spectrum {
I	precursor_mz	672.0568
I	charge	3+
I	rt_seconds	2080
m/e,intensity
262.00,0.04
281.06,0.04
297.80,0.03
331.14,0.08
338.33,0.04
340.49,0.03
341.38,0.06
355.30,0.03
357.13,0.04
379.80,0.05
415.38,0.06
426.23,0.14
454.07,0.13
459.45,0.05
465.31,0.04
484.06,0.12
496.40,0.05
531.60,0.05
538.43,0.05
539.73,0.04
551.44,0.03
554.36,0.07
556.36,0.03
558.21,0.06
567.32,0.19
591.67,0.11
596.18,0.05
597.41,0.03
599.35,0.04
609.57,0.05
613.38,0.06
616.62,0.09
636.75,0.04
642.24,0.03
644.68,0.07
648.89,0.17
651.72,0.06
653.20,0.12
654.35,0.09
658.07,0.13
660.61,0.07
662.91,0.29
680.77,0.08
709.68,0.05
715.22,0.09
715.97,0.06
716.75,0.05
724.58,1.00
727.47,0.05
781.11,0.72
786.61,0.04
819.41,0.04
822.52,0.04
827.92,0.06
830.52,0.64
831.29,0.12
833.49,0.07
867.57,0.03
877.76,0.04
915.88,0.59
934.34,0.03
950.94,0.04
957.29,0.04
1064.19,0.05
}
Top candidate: ALGLVIPELNGKLQGHAQR (prob. 0.90)
Mods: none
Calculated mass: 2013.1483 Da
Explained intensity: 51%
Bonds covered: 5 of 18
Protein: Glyceraldehyde-3-phosphate dehydrogenase (gapB, F9UM10)
Position in protein: 221-239
Protein's organism: Lactiplantibacillus plantarum
Neutral mass: 2013.149 Da
Order not shown by the fragments: A1-L2, P7-R19
Fragment assignments:
| m/z | ion |
|---|---|
| 724.58 | y13(2+) |
| 781.11 | y14(2+) |
| 830.52 | y15(2+) |
| 591.67 | y16(3+) |
| 915.88 | y17(2+) |
| 355.30 | b4 |
| 567.32 | b6 |
| 426.23 | a5 |
| 454.07 | b9(2+) or b5 |

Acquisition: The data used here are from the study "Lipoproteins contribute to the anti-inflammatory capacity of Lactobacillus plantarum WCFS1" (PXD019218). The sample is from Lactiplantibacillus plantarum WCFS1. Sample conditions: strain: WCFS1; material: culture supernatant proteins; medium: chemically defined medium; extract: TCA precipitation, SDS-PAGE gel slices; genotype: lgt deletion mutant; fraction: gel slice 2. The proteins were cleaved with trypsin. Fragment spectra were generated by CID and measured on LTQ Orbitrap. Fragments were measured at unit resolution, so match them within 0.5 m/z.